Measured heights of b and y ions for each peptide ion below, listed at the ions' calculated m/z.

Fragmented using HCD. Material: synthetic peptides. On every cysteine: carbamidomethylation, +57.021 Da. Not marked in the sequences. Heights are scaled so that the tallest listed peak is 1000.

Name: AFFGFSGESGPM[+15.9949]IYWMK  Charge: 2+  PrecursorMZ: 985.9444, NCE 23
147.113 : 120 (y1)
219.113 : 60 (b2)
278.153 : 220 (y2)
423.203 : 200 (b4)
464.233 : 480 (y3)
570.271 : 230 (b5)
627.296 : 440 (y4)
657.303 : 120 (b6)
774.847 : 70 (y13++)
803.357 : 240 (y14++)
843.367 : 110 (b8)
876.892 : 1000 (y15++)
984.468 : 250 (y7)
987.421 : 90 (b10)
1041.490 : 520 (y8)
1128.522 : 600 (y9)
1257.564 : 90 (y10)
1314.586 : 520 (y11)
1344.593 : 100 (b13)
1401.618 : 740 (y12)
1507.656 : 180 (b14)
1548.686 : 90 (y13)
1605.708 : 210 (y14)

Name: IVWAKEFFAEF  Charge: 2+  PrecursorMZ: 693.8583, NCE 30
166.086 : 1000 (y1)
213.160 : 886 (b2)
295.129 : 165 (y2)
366.166 : 76 (y3)
399.239 : 215 (b3)
470.276 : 177 (b4)
511.279 : 13 (b8++)
513.234 : 38 (y4)
587.782 : 25 (y9++)
598.371 : 38 (b5)
660.303 : 13 (y5)
727.414 : 139 (b6)
789.345 : 13 (y6)
874.482 : 177 (b7)
917.440 : 228 (y7)
988.477 : 253 (y8)
1021.551 : 139 (b8)
1092.588 : 203 (b9)
1174.557 : 633 (y9)
1221.630 : 89 (b10)
1273.625 : 51 (y10)

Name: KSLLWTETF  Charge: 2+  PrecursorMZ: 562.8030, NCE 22
166.086 : 1000 (y1)
216.134 : 20 (b2)
267.134 : 940 (y2)
329.218 : 90 (b3)
396.177 : 100 (y3)
429.740 : 50 (b7++)
442.302 : 440 (b4)
480.263 : 230 (b8++)
497.224 : 360 (y4)
628.382 : 720 (b5)
683.304 : 280 (y5)
729.429 : 170 (b6)
796.388 : 50 (y6)
858.472 : 820 (b7)
959.520 : 880 (b8)

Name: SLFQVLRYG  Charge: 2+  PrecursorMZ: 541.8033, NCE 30
201.123 : 580 (b2)
239.103 : 130 (y2)
348.192 : 150 (b3)
395.204 : 200 (y3)
422.756 : 70 (b7++)
441.745 : 330 (y7++)
508.288 : 600 (y4)
607.356 : 1000 (y5)
735.415 : 670 (y6)
844.504 : 120 (b7)
882.483 : 750 (y7)